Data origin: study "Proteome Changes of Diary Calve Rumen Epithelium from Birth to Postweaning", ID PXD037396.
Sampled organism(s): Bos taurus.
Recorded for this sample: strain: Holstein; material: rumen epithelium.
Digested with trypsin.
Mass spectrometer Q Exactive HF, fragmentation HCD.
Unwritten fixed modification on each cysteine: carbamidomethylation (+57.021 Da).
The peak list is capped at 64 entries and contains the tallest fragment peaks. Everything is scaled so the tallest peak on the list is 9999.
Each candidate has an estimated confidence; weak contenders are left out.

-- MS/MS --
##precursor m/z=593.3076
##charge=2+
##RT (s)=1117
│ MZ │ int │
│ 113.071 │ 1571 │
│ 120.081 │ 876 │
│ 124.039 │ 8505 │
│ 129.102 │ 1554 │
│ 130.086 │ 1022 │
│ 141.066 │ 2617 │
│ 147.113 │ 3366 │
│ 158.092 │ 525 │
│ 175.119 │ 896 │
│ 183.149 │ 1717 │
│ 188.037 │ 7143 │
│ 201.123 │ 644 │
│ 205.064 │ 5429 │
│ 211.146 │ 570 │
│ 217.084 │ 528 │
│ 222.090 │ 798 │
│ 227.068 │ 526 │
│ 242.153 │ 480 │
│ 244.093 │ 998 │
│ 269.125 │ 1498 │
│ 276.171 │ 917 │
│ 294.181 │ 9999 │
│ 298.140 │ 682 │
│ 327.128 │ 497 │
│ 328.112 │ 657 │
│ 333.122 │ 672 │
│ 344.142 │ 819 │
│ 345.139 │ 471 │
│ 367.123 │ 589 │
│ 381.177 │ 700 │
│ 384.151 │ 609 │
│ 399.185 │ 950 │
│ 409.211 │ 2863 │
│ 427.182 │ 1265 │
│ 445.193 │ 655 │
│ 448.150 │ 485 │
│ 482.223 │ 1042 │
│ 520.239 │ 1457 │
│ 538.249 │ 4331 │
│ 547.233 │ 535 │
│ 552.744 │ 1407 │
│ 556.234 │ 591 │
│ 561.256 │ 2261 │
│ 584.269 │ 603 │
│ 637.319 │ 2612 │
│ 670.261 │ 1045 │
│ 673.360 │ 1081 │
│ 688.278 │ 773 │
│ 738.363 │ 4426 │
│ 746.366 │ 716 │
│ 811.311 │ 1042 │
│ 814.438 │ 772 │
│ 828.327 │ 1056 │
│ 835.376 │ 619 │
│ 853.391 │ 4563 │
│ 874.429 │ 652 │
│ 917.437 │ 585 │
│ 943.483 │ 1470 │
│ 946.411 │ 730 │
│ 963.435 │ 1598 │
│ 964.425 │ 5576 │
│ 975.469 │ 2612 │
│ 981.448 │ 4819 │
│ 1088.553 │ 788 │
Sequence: PLTQEEIAER
ID confidence: 0.99
Competing matches: none close
Molecular formula: C50H84N14O19
Calculated mass: 1184.6037 Da
Cleavages seen: 5 of 9
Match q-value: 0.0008
Observed mass: 1184.601 Da
Fragment annotation: y1-NH3 (158.09) | y1 (175.12) | a2 (183.15) | b2 (211.15) | b3-H2O (294.18) | y6 (746.37) | y7 (874.43) | y8 (975.47) | y9 (1088.55)